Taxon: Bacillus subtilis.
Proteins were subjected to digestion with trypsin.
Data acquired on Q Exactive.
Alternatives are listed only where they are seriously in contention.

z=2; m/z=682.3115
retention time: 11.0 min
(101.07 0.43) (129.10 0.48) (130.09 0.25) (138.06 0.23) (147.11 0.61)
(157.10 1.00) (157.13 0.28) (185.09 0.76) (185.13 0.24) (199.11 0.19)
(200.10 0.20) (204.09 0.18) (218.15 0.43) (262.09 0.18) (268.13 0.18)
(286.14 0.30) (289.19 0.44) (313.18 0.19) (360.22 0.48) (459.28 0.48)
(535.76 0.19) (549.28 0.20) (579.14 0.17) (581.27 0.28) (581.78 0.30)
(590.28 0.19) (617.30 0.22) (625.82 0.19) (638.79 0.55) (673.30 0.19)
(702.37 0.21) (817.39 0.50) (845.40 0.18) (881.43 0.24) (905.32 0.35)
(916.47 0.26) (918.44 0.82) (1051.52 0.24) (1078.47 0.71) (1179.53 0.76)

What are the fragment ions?
147.11 y1+ +K
218.15 y2+ +A
289.19 y3+ +A
360.22 y4+ +A
459.28 y5+ +V
702.37 y7+ +QD
817.39 y8+ +D
918.44 y9+ +T
1078.47 y10+ +C(cam)
1179.53 y11+ +T
638.79 y12++ +P
185.09 b2+ +SP
286.14 b3+ +T
905.32 b8+
129.10 y1-H2O+
130.09 y1-NH3+
581.27 y11-H2O++
268.13 b3-H2O+
157.10 a2+
673.30 precursor-H2O++
199.11 int. PT
313.18 int. VAAA
101.07 Q immonium

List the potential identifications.
SPTC(cam)TDQDVAAAK, probability 99%

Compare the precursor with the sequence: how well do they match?
Since the calculated m/z is 682.3115, the error works out to -0.1 ppm.

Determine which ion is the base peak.
The peak at m/z 157.10 belongs to a2+, i.e. the first 2 residues (SP), charge 1+, minus CO.